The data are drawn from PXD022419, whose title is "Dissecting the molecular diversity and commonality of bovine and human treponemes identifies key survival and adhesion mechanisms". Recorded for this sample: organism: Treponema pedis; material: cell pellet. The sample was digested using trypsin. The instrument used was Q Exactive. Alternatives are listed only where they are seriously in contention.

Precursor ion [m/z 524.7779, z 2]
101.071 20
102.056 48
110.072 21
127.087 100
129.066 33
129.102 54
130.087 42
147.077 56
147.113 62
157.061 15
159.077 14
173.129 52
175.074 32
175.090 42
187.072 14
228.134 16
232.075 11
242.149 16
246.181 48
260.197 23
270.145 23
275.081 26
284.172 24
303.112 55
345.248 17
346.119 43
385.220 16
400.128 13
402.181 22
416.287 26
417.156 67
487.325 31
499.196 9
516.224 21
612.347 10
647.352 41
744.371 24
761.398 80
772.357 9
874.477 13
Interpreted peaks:
| m/z | ion |
|---|---|
| 129.102 | y1-18 |
| 130.087 | y1-17 |
| 147.077 | a2 |
| 147.113 | y1 |
| 157.061 | b2-18 |
| 175.074 | b2 |
| 242.149 | int. AAV |
| 246.181 | y2 |
| 270.145 | b3-18 |
| 303.112 | int. C(cam)AA |
| 345.248 | y3 |
| 346.119 | int. NC(cam)A |
| 402.181 | int. C(cam)AAV |
| 416.287 | y4 |
| 417.156 | int. NC(cam)AA |
| 487.325 | y5 |
| 647.352 | y6 |
| 744.371 | y7-17 |
| 761.398 | y7 |
| 874.477 | y8 |
Possible sequences:
- SSLNC(cam)AAVVK - secure
Modifications: carbamidomethylation on C5
Precursor mass error: +2.8 ppm
Intensity explained: 59%
Bonds covered: 8 of 9
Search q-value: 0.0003
From protein: Arginine dihydrolase ArgZ/ArgE-like C-terminal second subdomain domain-containing protein (TPE_0504, S5ZSD7)